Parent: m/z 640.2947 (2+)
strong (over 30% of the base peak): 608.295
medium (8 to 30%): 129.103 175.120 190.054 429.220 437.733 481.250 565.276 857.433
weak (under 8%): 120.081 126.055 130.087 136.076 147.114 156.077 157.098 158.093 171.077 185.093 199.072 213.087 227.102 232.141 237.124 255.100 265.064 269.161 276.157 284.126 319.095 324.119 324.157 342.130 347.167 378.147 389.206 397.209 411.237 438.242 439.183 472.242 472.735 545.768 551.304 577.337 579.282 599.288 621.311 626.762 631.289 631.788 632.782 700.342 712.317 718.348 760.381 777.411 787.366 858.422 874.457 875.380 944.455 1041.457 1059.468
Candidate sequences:
1) [Acetyl]-M[Oxidation]ESPPEGYRR, 0.99
Matched intensity: 68%
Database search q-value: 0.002
Observed mass: 1278.575 Da
Fragment annotation:
ion	m/z
y1	175.12
y4	551.30
y6	777.41
y6 2+	389.21
y7	874.46
y7 2+	437.73
y8 2+	481.25
y9 2+	545.77
b1	190.05
b2	319.10
y1-NH3	158.09
y6-NH3	760.38
y7-NH3	857.43
y7-NH3 2+	429.22
y8-NH3	944.46
y8-H2O 2+	472.24
y8-NH3 2+	472.74
b2-CH4SO	255.10
b3-CH4SO	342.13
b4-CH4SO	439.18
precursor-CH4SO 2+	608.30
precursor-H2O 2+	631.29
precursor-NH3 2+	631.79
int(PEG)	284.13
int(PPE)	324.16
int(PPEGYR)	700.34
Y immonium	136.08

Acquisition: The sample is from Arabidopsis thaliana. Conditions of this sample: strain: Col-0; genotype: wild type; material: seedlings (cotyledons); treatment: lincomycin; time: 6 days after sowing; extract: soluble protein fraction. Digestion of the proteins employed trypsin. Instrument for these spectra: Q Exactive.